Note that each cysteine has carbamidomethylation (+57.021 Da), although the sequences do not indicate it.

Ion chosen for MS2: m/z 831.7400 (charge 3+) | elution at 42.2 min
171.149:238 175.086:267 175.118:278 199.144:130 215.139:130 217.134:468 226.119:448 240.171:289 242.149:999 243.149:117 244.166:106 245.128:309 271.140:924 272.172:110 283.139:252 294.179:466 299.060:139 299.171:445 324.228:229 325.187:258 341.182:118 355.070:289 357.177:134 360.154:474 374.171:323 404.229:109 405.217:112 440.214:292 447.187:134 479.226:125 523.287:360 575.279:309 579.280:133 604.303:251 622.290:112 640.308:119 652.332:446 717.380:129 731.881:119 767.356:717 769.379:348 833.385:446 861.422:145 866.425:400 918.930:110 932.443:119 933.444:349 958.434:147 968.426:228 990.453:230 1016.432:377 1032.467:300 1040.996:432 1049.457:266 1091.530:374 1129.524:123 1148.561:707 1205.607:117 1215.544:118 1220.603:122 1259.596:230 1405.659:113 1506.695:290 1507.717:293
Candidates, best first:
#1 (+43.01)-VVGNPFDSKTEQGPQVDETQFK (prob. 0.90)
Modifications: carbamylation on the N-terminus
Calculated monoisotopic mass: 2492.1819 Da
Precursor mass error: +6.5 ppm
Explained intensity: 52%
Bond coverage: 14 of 21
Source protein: Aldehyde dehydrogenase, mitochondrial (ALDH2, P05091)
Measured neutral mass: 2492.198 Da
Residues the ladder does not order: V1-V2, P5-F6, S8-K9, E11-Q12, P14-Q15, T19-Q20, F21-K22
Fragment assignments: 242.149 b2; 271.140 int(VGN); 283.139 int(QGP); 294.179 y2; 299.171 b3; 325.187 int(PQV); 360.154 int(PFD); 404.229 y3-H2O; 405.217 y3-NH3; 440.214 int(PQVD); 447.187 int(PFDS); 523.287 y4; 575.279 int(PFDSK); 640.308 b6-NH3; 652.332 y5; 767.356 y6; 861.422 y15++; 866.425 y7; 918.930 y16++; 1040.996 y18++; 1091.530 y9; 1148.561 y10; 1259.596 y11-NH3; 1405.659 y12; 1506.695 y13

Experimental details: Species: Homo sapiens. enzyme=trypsin. Fragmentation: HCD.